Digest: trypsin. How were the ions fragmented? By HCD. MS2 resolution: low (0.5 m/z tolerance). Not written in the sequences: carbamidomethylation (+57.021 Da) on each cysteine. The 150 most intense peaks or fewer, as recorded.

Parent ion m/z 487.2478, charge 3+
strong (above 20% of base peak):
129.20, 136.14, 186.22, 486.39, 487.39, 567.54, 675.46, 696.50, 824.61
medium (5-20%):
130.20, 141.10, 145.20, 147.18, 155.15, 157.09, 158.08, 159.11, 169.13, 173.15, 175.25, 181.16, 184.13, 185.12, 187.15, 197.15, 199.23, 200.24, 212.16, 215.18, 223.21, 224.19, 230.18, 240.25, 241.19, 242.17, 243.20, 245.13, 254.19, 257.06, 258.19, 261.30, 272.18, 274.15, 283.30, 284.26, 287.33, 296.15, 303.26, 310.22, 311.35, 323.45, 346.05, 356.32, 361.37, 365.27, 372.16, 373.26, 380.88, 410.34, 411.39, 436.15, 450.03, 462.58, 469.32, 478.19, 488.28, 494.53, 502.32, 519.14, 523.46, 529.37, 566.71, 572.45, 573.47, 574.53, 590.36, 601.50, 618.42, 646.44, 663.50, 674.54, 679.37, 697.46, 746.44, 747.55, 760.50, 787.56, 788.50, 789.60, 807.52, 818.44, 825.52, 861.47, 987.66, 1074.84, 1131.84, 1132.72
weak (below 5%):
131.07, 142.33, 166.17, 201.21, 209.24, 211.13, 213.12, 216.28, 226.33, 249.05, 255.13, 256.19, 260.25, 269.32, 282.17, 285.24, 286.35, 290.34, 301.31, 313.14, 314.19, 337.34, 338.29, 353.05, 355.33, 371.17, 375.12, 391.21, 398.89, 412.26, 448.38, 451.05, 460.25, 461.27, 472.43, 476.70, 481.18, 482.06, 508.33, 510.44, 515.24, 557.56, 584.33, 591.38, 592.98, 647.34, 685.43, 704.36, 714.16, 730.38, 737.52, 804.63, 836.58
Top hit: VGTAGSYQEGVHVR
Probability correct: 99%
Modified residues: none | Monoisotopic mass: 1458.7215 Da | Error: +0.0 ppm | Matched intensity: 23% | Cleavages seen: 10 of 13 | From protein: Uridine phosphorylase (DR_2166, Q9RSF8) | Organism: Deinococcus radiodurans | Measured neutral mass: 1458.722 Da
Peak annotations: 175.25 (y1), 274.15 (y2), 411.39 (y3), 510.44 (y4), 567.54 (y5), 696.50 (y6), 824.61 (y7), 987.66 (y8), 494.53 (y8²⁺), 566.71 (y10²⁺), 258.19 (b3), 129.20 (a2), 230.18 (a3), 157.09 (b2 or y1-H2O), 136.14 (imm(Y)), 412.26 (y3+i), 697.46 (y6+i), 825.52 (y7+i)